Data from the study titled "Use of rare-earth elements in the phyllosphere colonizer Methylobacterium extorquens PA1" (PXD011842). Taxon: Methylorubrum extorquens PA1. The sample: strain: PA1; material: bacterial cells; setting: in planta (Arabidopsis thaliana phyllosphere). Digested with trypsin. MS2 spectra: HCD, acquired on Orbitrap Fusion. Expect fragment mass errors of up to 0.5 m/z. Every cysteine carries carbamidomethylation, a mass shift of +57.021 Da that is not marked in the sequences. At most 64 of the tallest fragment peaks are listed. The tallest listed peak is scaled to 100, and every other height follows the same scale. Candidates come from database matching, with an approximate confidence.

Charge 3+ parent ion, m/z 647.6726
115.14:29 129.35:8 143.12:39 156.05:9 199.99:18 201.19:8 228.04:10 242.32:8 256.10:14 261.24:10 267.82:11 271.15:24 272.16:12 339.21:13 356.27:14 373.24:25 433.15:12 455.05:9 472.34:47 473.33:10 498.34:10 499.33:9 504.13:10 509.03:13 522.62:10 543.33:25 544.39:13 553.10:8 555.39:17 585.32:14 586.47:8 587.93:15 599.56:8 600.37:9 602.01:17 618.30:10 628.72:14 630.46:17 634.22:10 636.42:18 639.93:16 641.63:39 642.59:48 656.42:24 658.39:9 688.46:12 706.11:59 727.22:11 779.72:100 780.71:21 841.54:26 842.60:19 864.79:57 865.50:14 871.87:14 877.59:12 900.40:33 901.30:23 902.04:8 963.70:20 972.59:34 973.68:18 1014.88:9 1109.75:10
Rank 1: AAAGLFDVSHMGQIAVTPR (confidence 0.99)
Error: +1.1 ppm | Intensity explained: 52% | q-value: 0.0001 | Organism: Methylorubrum extorquens
Assigned peaks:
115.14 29 a(2)+
129.35 8 unassigned
143.12 39 b(2)+
156.05 9 unassigned
199.99 18 unassigned
201.19 8 unassigned
228.04 10 unassigned
242.32 8 unassigned
256.10 14 unassigned
261.24 10 unassigned
267.82 11 unassigned
271.15 24 b(4)+
272.16 12 unassigned
339.21 13 unassigned
356.27 14 a(5)+ or y(3)-NH3+
373.24 25 y(3)+
433.15 12 unassigned
455.05 9 unassigned
472.34 47 y(4)+
473.33 10 y(4)+ iso1
498.34 10 unassigned
499.33 9 unassigned
504.13 10 unassigned
509.03 13 unassigned
522.62 10 unassigned
543.33 25 y(5)+
544.39 13 unassigned
553.10 8 unassigned
555.39 17 y(10)++
585.32 14 unassigned
586.47 8 unassigned
587.93 15 unassigned
599.56 8 unassigned
600.37 9 unassigned
602.01 17 unassigned
618.30 10 unassigned
628.72 14 unassigned
630.46 17 unassigned
634.22 10 unassigned
636.42 18 unassigned
639.93 16 unassigned
641.63 39 prec-H2O+++
642.59 48 unassigned
656.42 24 y(6)+
658.39 9 unassigned
688.46 12 unassigned
706.11 59 y(13)++
727.22 11 unassigned
779.72 100 y(14)++
780.71 21 unassigned
841.54 26 y(8)+
842.60 19 unassigned
864.79 57 y(16)++
865.50 14 unassigned
871.87 14 unassigned
877.59 12 unassigned
900.40 33 y(17)++
901.30 23 unassigned
902.04 8 unassigned
963.70 20 unassigned
972.59 34 y(9)+
973.68 18 y(9)+ iso1
1014.88 9 unassigned
1109.75 10 y(10)+